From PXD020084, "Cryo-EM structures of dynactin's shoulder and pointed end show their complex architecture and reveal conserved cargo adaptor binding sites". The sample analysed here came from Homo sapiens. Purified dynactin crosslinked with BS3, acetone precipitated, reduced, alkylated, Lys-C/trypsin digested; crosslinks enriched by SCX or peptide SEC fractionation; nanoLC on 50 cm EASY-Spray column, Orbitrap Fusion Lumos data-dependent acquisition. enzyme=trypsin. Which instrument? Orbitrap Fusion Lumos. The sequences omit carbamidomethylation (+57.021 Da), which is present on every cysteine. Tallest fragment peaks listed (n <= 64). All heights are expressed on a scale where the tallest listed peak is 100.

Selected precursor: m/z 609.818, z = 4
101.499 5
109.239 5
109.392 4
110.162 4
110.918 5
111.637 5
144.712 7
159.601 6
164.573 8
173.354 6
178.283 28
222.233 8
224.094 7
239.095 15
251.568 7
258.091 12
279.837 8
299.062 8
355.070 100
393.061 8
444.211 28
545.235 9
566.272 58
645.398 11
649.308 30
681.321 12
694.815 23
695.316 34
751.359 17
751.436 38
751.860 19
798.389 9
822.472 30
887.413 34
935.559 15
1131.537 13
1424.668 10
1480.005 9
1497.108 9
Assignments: b7^2+ 444.211 | b9^2+ 566.272 | b11^2+ 694.815 | b11^2+ 13C 695.316 | b12^2+ 751.359 | y7 751.436 | b12^2+ 13C 751.860 | y8 822.472 | b7 887.413 | y9 935.559 | b9 1131.537
Best candidate: HQEQHNIPFPCLLAGGLLTYK (0.90)
Mods: only the fixed ones
Molecular formula: C111H170N30O30S
Bonds covered: 6 of 20
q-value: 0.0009
Taxon: Homo sapiens
Observed mass: 2435.243 Da
Order taken from the database: H1-I7, P8-F9, P10-C11, G15-K21